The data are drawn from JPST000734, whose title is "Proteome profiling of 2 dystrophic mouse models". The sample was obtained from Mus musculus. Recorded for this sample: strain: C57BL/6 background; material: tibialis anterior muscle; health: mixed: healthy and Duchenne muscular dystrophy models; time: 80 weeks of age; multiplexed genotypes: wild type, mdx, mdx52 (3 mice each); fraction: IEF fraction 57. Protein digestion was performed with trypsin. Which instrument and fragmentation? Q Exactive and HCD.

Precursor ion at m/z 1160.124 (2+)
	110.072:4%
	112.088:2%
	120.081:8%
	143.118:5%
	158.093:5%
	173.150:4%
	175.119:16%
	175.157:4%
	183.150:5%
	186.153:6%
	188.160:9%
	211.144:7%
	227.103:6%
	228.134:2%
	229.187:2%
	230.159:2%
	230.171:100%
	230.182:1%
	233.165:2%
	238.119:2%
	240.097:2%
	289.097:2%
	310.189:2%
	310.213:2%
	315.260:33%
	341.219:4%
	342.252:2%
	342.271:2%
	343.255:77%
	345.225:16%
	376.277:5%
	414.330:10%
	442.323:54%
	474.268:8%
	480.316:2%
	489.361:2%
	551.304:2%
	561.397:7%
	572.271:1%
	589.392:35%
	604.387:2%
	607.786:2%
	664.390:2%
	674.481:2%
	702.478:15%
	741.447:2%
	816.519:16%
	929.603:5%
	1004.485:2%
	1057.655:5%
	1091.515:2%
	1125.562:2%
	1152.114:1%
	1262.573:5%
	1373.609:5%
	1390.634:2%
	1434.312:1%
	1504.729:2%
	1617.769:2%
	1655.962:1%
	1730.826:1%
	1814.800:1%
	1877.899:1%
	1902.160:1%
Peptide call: (tmt)-LVFLNLQGNSLC(cam)QEEGIR (very high, 99%)
Theoretical neutral mass: 2318.2256 Da; Explained intensity: 81%; Protein match: Geranylgeranyl transferase type-2 subunit alpha (Rabggta, Q9JHK4); Protein's organism: Mus musculus; Stretches of unproven order: G8-N9, L11-E14, G16-I17
Peak labels: 112.088 (immonium R-17), 120.081 (immonium F), 158.093 (y1-17), 175.119 (y1), 228.134 (internal LN), 230.171 (intact tag), 289.097 (internal C(cam)Q), 315.260 (a1), 341.219 (internal LNL), 343.255 (b1), 345.225 (y3), 414.330 (a2), 442.323 (b2), 474.268 (y4), 561.397 (a3), 589.392 (b3), 674.481 (a4), 702.478 (b4), 816.519 (b5), 929.603 (b6), 1004.485 (y8), 1057.655 (b7), 1091.515 (y9), 1262.573 (y11), 1373.609 (y12-17), 1390.634 (y12), 1617.769 (y14)